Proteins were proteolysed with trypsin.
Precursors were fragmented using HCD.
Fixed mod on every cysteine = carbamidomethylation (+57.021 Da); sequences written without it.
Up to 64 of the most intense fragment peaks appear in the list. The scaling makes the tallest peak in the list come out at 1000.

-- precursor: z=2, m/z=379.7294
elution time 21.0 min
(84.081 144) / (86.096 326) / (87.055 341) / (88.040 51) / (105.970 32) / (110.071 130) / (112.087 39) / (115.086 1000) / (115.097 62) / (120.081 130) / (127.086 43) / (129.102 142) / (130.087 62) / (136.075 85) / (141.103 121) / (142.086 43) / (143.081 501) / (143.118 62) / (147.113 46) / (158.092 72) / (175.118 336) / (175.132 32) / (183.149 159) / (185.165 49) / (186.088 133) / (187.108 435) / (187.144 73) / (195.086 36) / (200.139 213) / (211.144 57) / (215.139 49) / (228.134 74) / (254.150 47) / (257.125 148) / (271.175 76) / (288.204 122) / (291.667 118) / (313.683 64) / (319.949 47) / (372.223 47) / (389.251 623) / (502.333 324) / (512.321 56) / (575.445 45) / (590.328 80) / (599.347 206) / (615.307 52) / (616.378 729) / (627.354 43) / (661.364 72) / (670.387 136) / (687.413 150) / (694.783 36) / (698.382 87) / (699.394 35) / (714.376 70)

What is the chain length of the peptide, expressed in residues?
A total of 7 residues.

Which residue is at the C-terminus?
R (arginine).

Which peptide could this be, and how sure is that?
AANITLR
Confidence: 99%

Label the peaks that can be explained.
a2 115.086; y5 616.378; y3 389.251; b2 143.081; immonium N 87.055; y1 175.118; immonium L/I 86.096; y4 502.333; NI-CO internal 200.139; y5-NH3 599.347; y6 687.413; b3 257.125; y6-NH3 670.387; AN internal 186.088; y2 288.204; y2-NH3 271.175; NI internal 228.134; IT-CO internal 187.144; y1-NH3 158.092; IT internal 215.139; y3-NH3 372.223; immonium R-NH3 112.087

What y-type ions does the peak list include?
y1, y2, y3, y4, y5 and y6.

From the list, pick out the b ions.
b2 and b3.

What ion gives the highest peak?
m/z 115.086 is a2: the first 2 residues (AA), charge 1+, minus CO.